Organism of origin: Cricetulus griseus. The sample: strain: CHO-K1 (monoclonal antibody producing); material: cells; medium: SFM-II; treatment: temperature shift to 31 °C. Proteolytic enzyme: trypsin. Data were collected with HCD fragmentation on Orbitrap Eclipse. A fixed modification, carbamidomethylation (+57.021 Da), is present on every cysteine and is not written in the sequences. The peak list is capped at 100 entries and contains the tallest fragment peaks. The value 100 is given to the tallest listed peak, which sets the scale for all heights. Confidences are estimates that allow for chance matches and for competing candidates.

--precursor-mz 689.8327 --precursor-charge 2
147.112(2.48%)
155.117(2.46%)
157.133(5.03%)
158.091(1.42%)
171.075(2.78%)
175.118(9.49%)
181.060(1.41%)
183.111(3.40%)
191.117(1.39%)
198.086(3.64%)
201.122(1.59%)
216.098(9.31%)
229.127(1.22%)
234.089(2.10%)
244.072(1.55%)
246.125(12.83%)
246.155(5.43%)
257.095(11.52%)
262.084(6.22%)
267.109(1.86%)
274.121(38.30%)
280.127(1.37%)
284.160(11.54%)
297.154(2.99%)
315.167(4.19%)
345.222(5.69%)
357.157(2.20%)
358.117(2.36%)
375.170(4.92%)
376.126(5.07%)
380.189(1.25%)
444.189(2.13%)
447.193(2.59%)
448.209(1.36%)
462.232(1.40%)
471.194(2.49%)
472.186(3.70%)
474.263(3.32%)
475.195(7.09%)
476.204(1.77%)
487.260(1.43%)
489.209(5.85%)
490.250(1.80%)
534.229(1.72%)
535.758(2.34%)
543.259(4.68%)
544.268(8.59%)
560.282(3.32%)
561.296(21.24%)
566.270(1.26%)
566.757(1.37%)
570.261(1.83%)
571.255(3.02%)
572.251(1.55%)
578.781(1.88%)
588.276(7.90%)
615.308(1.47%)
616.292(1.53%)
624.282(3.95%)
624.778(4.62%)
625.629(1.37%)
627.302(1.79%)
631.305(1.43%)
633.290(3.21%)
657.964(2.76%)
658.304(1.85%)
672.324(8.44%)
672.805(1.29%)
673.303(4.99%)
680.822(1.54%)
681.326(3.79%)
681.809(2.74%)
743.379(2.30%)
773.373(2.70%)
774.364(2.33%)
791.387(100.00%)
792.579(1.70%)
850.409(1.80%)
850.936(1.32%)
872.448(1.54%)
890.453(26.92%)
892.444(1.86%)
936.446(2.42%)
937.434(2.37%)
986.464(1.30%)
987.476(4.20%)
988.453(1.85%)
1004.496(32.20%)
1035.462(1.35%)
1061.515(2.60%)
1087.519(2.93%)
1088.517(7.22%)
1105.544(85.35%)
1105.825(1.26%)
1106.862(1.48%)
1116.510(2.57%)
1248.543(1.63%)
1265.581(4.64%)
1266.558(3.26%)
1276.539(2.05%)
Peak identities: y1 +R 175.12 | y2 +A 246.16 | y3 +V 345.22 | y4 +E 474.26 | y5 +S 561.30 | y7 +TE 791.39 | y8 +V 890.45 | y9 +N 1004.50 | y10 +T 1105.54 | y11 +C 1265.58 | y11^2+ 633.29 | b2 +LC 274.12 | b3 +T 375.17 | b4 +N 489.21 | b5 +V 588.28 | y1-NH3 158.09 | y2-NH3 229.13 | y5-NH3 544.27 | y6-H2O 672.32 | y7-H2O 773.37 | y7-NH3 774.36 | y8-H2O 872.45 | y9-NH3 987.48 | y10-NH3 1088.52 | y11-NH3 1248.54 | y11-H2O^2+ 624.28 | y11-NH3^2+ 624.78 | b3-H2O 357.16 | b4-NH3 472.19 | b5-NH3 571.26 | a2 246.13 | a5 560.28 | precursor-H2O^2+ 680.82 | precursor-NH3^2+ 681.33 | int. VT-H2O 183.11 | int. TN-H2O 198.09 | int. VT 201.12 | int. TN 216.10 | int. CT-CO 234.09 | int. CT-H2O 244.07 | int. CT 262.08 | int. TNV-H2O 297.15 | int. TNV 315.17 | int. CTN-H2O 358.12 | int. CTN 376.13 | int. CTNV 475.20
Best match: LCTNVTESEVAR
Assignment confidence: secure
Alternative assignments: -
PTMs: only the fixed ones
Elemental formula: C55H95N17O22S
Theoretical neutral mass: 1377.6558 Da
Explained intensity: 79%
Bonds covered: 10 of 11
Residues the ladder does not order: T6-E7